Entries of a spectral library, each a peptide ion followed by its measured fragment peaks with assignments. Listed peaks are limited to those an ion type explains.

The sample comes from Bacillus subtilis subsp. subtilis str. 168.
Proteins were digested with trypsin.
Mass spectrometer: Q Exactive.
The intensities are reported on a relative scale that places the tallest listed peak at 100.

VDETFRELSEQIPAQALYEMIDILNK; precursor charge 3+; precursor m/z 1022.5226
mz:297.157; intensity:100; id:internal PAQ,
mz:1334.630; intensity:75; id:b11,
mz:1447.717; intensity:67; id:b12,
mz:1138.584; intensity:63; id:y9,
mz:1618.836; intensity:60; id:y14,
mz:368.193; intensity:45; id:internal PAQA,
mz:101.072; intensity:32; id:imm. Q,
mz:990.487; intensity:31; id:b8,
mz:261.156; intensity:30; id:y2,
mz:169.097; intensity:29; id:internal PA,
mz:1322.694; intensity:27; id:y11,
mz:481.278; intensity:24; id:internal PAQAL,
mz:374.240; intensity:23; id:y3,
mz:1251.664; intensity:23; id:y10,
mz:1206.560; intensity:20; id:b10,
mz:129.103; intensity:19; id:y1-18,
mz:487.328; intensity:17; id:y4,
mz:141.103; intensity:14; id:internal PA-28,
mz:215.103; intensity:13; id:b2,
mz:846.460; intensity:12; id:y7,
mz:217.082; intensity:11; id:internal SE,
mz:975.511; intensity:11; id:y8,
mz:147.113; intensity:10; id:y1,
mz:602.352; intensity:10; id:y5,
mz:345.139; intensity:8; id:internal SEQ,
mz:130.086; intensity:8; id:y1-17
Confidence: 0.99

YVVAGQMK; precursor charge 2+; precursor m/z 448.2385
mz:136.076; intensity:100; id:imm. Y,
mz:235.144; intensity:73; id:a2,
mz:633.338; intensity:38; id:y6,
mz:263.139; intensity:20; id:b2,
mz:534.270; intensity:19; id:y5,
mz:463.233; intensity:11; id:y4,
mz:278.153; intensity:10; id:y2,
mz:257.124; intensity:8; id:internal AGQ,
mz:171.113; intensity:7; id:internal VA,
mz:129.102; intensity:6; id:y1-18,
mz:356.191; intensity:6; id:internal VAGQ,
mz:186.087; intensity:5; id:internal GQ,
mz:147.113; intensity:5; id:y1,
mz:143.117; intensity:4; id:internal VA-28,
mz:104.053; intensity:4; id:imm. M,
mz:732.404; intensity:3; id:y7,
mz:130.086; intensity:3; id:y1-17,
mz:101.071; intensity:2; id:imm. Q,
mz:260.142; intensity:2; id:y2-18,
mz:228.134; intensity:1; id:internal VAG,
mz:129.066; intensity:1; id:internal AG,
mz:317.127; intensity:1; id:internal GQM
Confidence: 0.99

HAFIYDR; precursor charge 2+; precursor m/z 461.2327
mz:110.071; intensity:100; id:imm. H,
mz:209.103; intensity:37; id:b2,
mz:175.119; intensity:31; id:y1,
mz:713.364; intensity:26; id:y5,
mz:181.109; intensity:26; id:a2,
mz:784.395; intensity:18; id:y6,
mz:338.159; intensity:8; id:b3-18,
mz:136.076; intensity:7; id:imm. Y,
mz:436.185; intensity:6; id:y3-17,
mz:120.081; intensity:4; id:imm. F,
mz:566.288; intensity:4; id:y4,
mz:158.091; intensity:3; id:y1-17
Confidence: 0.99

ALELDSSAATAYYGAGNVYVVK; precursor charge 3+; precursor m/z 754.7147
mz:136.076; intensity:100; id:imm. Y,
mz:906.504; intensity:36; id:y9,
mz:157.134; intensity:31; id:a2,
mz:185.128; intensity:25; id:b2,
mz:778.447; intensity:13; id:y7,
mz:314.171; intensity:13; id:b3,
mz:147.113; intensity:12; id:y1,
mz:1069.571; intensity:10; id:y10,
mz:508.313; intensity:9; id:y4,
mz:941.455; intensity:8; id:b10-18,
mz:246.182; intensity:8; id:y2,
mz:129.102; intensity:7; id:y1-18,
mz:1232.617; intensity:7; id:y11,
mz:849.486; intensity:6; id:y8,
mz:852.422; intensity:6; id:y17-17^2,
mz:1012.498; intensity:5; id:b11-18,
mz:345.250; intensity:5; id:y3,
mz:130.086; intensity:4; id:y1-17,
mz:221.092; intensity:4; id:internal YG,
mz:207.113; intensity:3; id:internal AY-28,
mz:1303.656; intensity:3; id:y12,
mz:769.370; intensity:3; id:b8-18,
mz:542.280; intensity:3; id:b5,
mz:243.135; intensity:2; id:internal LE,
mz:263.139; intensity:2; id:internal VY,
mz:215.139; intensity:2; id:internal LE-28,
mz:721.427; intensity:2; id:y6,
mz:858.419; intensity:2; id:b9,
mz:607.384; intensity:2; id:y5,
mz:427.256; intensity:2; id:b4,
mz:101.071; intensity:2; id:internal GA-28,
mz:173.128; intensity:2; id:y3^2,
mz:271.140; intensity:2; id:internal GNV,
mz:235.108; intensity:2; id:internal AY,
mz:698.335; intensity:2; id:b7-18,
mz:102.055; intensity:2; id:imm. E,
mz:129.066; intensity:2; id:internal GA,
mz:787.380; intensity:2; id:b8,
mz:1030.504; intensity:2; id:b11
Confidence: 0.99

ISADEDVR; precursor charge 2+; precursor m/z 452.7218
mz:274.187; intensity:100; id:y2,
mz:791.353; intensity:94; id:y7,
mz:704.321; intensity:44; id:y6,
mz:173.129; intensity:34; id:a2,
mz:201.124; intensity:29; id:b2,
mz:175.119; intensity:19; id:y1,
mz:633.285; intensity:16; id:y5,
mz:183.113; intensity:15; id:b2-18,
mz:518.259; intensity:13; id:y4,
mz:131.082; intensity:8; id:internal SA-28,
mz:159.077; intensity:6; id:internal SA,
mz:257.164; intensity:5; id:y2-17,
mz:274.103; intensity:4; id:internal SAD,
mz:389.211; intensity:4; id:y3,
mz:102.055; intensity:3; id:imm. E,
mz:773.351; intensity:3; id:y7-18,
mz:245.076; intensity:3; id:internal DE,
mz:141.065; intensity:2; id:internal SA-18,
mz:774.329; intensity:2; id:y7-17,
mz:360.104; intensity:2; id:internal DED,
mz:254.150; intensity:2; id:b3-18
Confidence: 0.99